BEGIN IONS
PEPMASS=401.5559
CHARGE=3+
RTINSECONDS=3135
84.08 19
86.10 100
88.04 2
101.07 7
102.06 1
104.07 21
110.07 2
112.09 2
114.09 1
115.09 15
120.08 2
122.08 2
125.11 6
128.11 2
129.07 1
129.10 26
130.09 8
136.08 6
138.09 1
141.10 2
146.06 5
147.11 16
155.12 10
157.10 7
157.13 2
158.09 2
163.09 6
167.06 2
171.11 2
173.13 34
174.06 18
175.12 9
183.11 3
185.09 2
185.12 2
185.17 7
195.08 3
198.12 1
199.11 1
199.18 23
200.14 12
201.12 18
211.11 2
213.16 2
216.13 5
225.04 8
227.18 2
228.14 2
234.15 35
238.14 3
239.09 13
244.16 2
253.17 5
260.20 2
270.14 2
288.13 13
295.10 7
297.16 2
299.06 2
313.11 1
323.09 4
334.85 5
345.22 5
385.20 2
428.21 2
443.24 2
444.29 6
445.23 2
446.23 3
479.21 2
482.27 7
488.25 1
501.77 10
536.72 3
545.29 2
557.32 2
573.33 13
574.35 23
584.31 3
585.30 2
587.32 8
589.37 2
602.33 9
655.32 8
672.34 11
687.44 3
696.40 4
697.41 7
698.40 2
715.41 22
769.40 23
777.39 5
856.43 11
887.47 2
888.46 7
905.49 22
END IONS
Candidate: LSPW[+3.9949]IRPDSK (prob. 90%)
PTMs: oxidation to kynurenine on W4
Elemental formula: C54H87N15O16
Theoretical neutral mass: 1201.6455 Da
Share of listed intensity explained: 54%
Source protein: Protein arginine N-methyltransferase 5 (PRMT5, O14744)
Location: 86-95
Organism: Homo sapiens
Neutral mass: 1201.646 Da
Ions assigned: 147.11 [y1 +K] | 234.15 [y2 +S] | 446.23 [y4 +PD] | 602.33 [y5 +R] | 715.41 [y6 +I] | 905.49 [y7 +W[+3.9949]] | 501.77 [y8++ +P] | 334.85 [y8+++] | 545.29 [y9++ +S] | 201.12 [b2 +LS] | 488.25 [b4 +PW[+3.9949]] | 129.10 [y1-H2O] | 130.09 [y1-NH3] | 216.13 [y2-H2O] | 584.31 [y5-H2O] | 585.30 [y5-NH3] | 887.47 [y7-H2O] | 888.46 [y7-NH3] | 183.11 [b2-H2O] | 173.13 [a2] | 157.10 [internal SP-CO] | 185.09 [internal SP] | 288.13 [internal PW[+3.9949]] | 482.27 [internal IRPD] | 557.32 [internal PW[+3.9949]IR] | 769.40 [internal PW[+3.9949]IRPD] | 84.08 [immonium K-NH3] | 86.10 [immonium L/I] | 88.04 [immonium D] | 112.09 [immonium R-NH3]

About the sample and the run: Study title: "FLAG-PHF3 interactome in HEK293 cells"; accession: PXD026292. Material from Homo sapiens was analysed. Sample conditions: strain: HEK293T; material: cells (anti-FLAG immunoprecipitate); treatment: empty vector control; time: 48 h after transfection; extract: glycine eluate, trypsin digest. The peptides result from digestion with trypsin. The mass spectrometer used was Q Exactive, with HCD as the fragmentation method.